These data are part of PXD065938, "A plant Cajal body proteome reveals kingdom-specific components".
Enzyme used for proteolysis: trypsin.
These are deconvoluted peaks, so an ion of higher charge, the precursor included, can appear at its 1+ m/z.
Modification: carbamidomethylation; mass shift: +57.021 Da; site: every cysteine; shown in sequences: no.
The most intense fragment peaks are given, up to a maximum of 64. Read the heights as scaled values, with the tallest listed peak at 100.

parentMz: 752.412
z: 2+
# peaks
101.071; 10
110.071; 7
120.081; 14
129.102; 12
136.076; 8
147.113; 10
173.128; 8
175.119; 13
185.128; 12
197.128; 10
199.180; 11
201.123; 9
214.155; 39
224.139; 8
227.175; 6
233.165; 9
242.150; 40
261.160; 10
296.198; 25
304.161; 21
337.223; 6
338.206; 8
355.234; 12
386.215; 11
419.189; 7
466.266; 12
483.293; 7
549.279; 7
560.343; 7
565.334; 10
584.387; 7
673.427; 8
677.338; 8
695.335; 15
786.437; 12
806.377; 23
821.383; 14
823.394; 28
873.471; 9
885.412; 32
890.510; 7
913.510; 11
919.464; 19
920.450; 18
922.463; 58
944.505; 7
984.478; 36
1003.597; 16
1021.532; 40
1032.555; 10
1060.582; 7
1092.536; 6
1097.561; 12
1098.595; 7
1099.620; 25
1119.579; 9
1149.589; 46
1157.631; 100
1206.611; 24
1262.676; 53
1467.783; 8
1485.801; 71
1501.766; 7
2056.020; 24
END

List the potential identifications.
QIIQVVQYLDER
Est. probability: 99%
Runners-up: none found

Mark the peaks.
m/z 922.463: y7
m/z 1262.676: y10
m/z 1149.589: y9
m/z 242.150: b2
m/z 1021.532: y8
m/z 214.155: a2
m/z 823.394: y6
m/z 304.161: y2
m/z 695.335: y5
m/z 175.119: y1
m/z 466.266: b4-17
m/z 355.234: b3
m/z 199.180: internal-II-28
m/z 101.071: a1
m/z 565.334: b5-17
m/z 224.139: b2-18
m/z 136.076: Imm-Y
m/z 338.206: b3-17
m/z 483.293: b4
m/z 419.189: y3
m/z 337.223: b3-18
m/z 227.175: internal-II

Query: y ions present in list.
y1, y2, y3, y5, y6, y7, y8, y9 and y10.

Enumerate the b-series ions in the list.
b2, b3 and b4.

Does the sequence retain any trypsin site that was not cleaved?
There are none.

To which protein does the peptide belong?
Structural maintenance of chromosomes protein (LOC104247532, A0A1U7YCM6, Nicotiana sylvestris), residues 188 to 199 (other genes whose proteins hold it: 2).